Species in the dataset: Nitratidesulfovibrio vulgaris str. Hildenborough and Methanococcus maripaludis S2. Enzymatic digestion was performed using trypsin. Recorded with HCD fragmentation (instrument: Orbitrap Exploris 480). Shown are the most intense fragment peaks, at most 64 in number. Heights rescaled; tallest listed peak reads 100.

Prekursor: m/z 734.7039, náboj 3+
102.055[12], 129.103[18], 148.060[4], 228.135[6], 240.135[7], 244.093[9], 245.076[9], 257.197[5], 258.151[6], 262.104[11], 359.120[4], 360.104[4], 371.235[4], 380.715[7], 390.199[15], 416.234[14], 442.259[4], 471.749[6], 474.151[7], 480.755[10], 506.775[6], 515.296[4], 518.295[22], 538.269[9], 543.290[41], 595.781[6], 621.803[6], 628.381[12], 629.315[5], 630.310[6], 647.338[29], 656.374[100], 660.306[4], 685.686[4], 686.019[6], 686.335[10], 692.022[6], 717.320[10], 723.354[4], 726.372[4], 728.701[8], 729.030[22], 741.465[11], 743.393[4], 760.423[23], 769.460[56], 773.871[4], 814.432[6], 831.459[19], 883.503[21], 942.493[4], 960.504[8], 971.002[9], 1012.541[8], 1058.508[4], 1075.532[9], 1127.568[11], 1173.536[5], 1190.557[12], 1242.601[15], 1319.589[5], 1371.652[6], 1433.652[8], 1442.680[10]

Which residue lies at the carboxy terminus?
Glutamate [E].

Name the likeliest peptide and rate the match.
TRDGIIINEDDEAIEKKNE
How sure: confident
Lower-ranked matches: none close

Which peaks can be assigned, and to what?
102.055: imm(E), 148.060: y1, 228.135: internal-IN, 244.093: y2-H2O, 245.076: y2-NH3, 257.197: internal-KK, 262.104: y2, 359.120: internal-NED, 360.104: internal-EDD, 380.715: y6 2+, 390.199: y3, 416.234: y7 2+, 442.259: b8 2+, 471.749: y8-H2O 2+, 474.151: internal-NEDD, 480.755: y8 2+, 506.775: b9 2+, 515.296: a5, 518.295: y4, 538.269: y9 2+, 543.290: b5, 595.781: y10 2+, 621.803: b11 2+, 628.381: a6, 630.310: y5-NH3, 647.338: y5, 656.374: b6, 660.306: y11 2+, 717.320: y12 2+, 728.701: parent-H2O 3+, 729.030: parent-NH3 3+, 741.465: a7, 743.393: y6-NH3, 760.423: y6, 769.460: b7, 773.871: y13 2+, 814.432: y7-NH3, 831.459: y7, 883.503: b8, 942.493: y8-H2O, 960.504: y8, 971.002: b17 2+, 1012.541: b9, 1058.508: y9-NH3, 1075.532: y9, 1127.568: b10, 1173.536: y10-NH3, 1190.557: y10, 1242.601: b11, 1319.589: y11, 1371.652: b12, 1433.652: y12, 1442.680: b13